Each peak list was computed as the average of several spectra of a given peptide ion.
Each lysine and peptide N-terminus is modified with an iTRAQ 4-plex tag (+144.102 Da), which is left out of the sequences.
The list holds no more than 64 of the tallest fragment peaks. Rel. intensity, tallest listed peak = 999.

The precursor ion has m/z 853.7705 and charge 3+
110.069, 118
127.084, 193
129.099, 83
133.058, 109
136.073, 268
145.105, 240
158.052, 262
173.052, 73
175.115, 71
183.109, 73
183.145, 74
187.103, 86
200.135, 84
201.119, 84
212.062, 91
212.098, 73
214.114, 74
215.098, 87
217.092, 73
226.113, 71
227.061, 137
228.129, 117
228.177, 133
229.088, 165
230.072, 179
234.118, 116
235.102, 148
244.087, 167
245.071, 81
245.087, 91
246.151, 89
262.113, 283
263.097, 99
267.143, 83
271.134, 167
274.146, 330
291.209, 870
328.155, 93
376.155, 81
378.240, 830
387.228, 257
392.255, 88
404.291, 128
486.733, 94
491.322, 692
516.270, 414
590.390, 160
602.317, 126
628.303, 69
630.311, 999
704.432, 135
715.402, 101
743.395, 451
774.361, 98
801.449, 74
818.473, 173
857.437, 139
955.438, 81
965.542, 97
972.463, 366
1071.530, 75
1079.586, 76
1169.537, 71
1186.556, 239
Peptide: EIENINDVDFFNFNNVLSK, 0.99
Mods: only the fixed ones
Calculated mass: 2558.2897 Da
Residues the ladder does not order: none
Peak annotations: 291.209: y(1) +K, 378.240: y(2) +S, 491.322: y(3) +L, 590.390: y(4) +V, 704.432: y(5) +N, 818.473: y(6) +N, 965.542: y(7) +F, 1079.586: y(8) +N, 274.146: b(1) +E, 387.228: b(2) +I, 516.270: b(3) +E, 630.311: b(4) +N, 743.395: b(5) +I, 857.437: b(6) +N, 972.463: b(7) +D, 1071.530: b(8) +V, 1186.556: b(9) +D, 801.449: y(6)-NH3, 955.438: b(7)-NH3, 1169.537: b(9)-NH3, 246.151: a(1), 602.317: a(4), 715.402: a(5), 183.109: int. LS-H2O, 187.103: int. DV-CO, 200.135: int. NI-CO, 201.119: int. LS, 214.114: int. NV, 215.098: int. DV, 228.129: int. NI, 229.088: int. NN, 230.072: int. ND, 234.118: int. FN-CO, 235.102: int. DF-CO, 244.087: int. EN, 262.113: int. FN, 263.097: int. DF, 328.155: int. NNV, 376.155: int. NFN, 145.105: cleaved tag

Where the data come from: Origin (species): Plasmodium falciparum. The fragments were produced by HCD.